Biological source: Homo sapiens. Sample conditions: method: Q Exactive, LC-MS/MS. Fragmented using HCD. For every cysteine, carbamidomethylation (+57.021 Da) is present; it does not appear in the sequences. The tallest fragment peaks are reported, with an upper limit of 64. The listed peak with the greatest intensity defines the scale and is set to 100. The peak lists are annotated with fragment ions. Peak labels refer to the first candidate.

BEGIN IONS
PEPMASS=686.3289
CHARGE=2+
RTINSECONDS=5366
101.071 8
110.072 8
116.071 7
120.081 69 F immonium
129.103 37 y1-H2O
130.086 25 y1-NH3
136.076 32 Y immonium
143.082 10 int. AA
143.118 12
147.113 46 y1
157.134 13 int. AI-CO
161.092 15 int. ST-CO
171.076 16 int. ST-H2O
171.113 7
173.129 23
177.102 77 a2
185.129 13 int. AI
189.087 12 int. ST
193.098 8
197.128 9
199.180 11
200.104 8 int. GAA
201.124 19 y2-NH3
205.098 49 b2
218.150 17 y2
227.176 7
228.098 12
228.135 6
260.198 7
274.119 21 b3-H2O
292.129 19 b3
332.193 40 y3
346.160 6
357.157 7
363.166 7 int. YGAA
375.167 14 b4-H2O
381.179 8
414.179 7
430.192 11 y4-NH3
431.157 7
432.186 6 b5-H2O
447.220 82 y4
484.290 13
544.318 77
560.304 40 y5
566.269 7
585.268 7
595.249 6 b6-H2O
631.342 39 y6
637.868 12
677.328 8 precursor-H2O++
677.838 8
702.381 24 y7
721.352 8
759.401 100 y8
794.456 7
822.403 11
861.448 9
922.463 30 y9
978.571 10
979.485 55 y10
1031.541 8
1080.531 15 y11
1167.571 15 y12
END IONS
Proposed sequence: GFSTGYGAAIN[+0.9840]NAK 0.90; or GFSTGYGAAINN[+0.9840]AK 0.05
Formula: C60H90N16O21
Share of listed intensity explained: 75%
Backbone bonds with an ion: 12 of 13
Species: Homo sapiens
Precursor neutral mass: 1370.643 Da
Order taken from the database: G1-F2